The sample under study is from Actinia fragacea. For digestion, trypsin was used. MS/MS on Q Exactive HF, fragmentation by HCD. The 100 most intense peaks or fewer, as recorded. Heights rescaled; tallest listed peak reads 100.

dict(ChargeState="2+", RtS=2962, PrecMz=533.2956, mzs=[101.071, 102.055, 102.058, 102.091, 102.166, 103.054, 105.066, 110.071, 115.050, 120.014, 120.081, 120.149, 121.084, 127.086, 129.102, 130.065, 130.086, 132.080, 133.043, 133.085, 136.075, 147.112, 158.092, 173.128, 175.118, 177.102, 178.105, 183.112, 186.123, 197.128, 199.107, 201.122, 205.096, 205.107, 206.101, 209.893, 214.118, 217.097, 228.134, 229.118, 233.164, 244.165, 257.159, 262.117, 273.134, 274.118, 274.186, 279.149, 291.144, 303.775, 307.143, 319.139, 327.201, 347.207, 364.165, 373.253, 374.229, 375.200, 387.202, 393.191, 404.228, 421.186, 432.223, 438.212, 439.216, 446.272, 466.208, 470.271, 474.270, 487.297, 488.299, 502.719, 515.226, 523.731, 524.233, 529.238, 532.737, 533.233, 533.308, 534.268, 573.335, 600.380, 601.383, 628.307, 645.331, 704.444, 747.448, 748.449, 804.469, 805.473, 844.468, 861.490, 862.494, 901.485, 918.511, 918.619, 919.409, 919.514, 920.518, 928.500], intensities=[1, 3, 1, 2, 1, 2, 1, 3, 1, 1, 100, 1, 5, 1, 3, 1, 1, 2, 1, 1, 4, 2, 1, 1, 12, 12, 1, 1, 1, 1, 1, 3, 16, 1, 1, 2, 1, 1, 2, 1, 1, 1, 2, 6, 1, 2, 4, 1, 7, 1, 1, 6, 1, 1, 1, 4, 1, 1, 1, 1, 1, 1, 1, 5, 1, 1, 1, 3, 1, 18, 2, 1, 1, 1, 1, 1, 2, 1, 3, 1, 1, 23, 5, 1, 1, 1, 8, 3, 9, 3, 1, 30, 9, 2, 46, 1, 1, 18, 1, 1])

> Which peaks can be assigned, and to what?
115.050,int GG
120.081,imm. F
121.084,imm. F isotope
158.092,y1-NH3
175.118,y1
177.102,a2
178.105,a2 isotope
186.123,int NV-CO
205.096,b2
206.101,b2 isotope
214.118,int NV
228.134,int IN
257.159,y2-NH3
262.117,b3
274.186,y2
291.144,a4
319.139,b4
327.201,int INV
373.253,y3
374.229,y6++
375.200,int FIN
432.223,int GFIN
438.212,a5
439.216,a5 isotope
466.208,b5
470.271,y4-NH3
474.270,int FINV
487.297,y4
488.299,y4 isotope
600.380,y5
601.383,y5 isotope
747.448,y6
748.449,y6 isotope
804.469,y7
805.473,y7 isotope
844.468,y8-NH3
861.490,y8
862.494,y8 isotope
901.485,y9-NH3
918.511,y9
919.514,y9 isotope
920.518,y9 2nd isotope

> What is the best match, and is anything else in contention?
FGGGFINVVR 0.99

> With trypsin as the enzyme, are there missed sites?
The peptide contains none.

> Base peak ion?
It is imm. F at m/z 120.081: the immonium ion of phenylalanine.

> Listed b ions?
b2, b3, b4 and b5.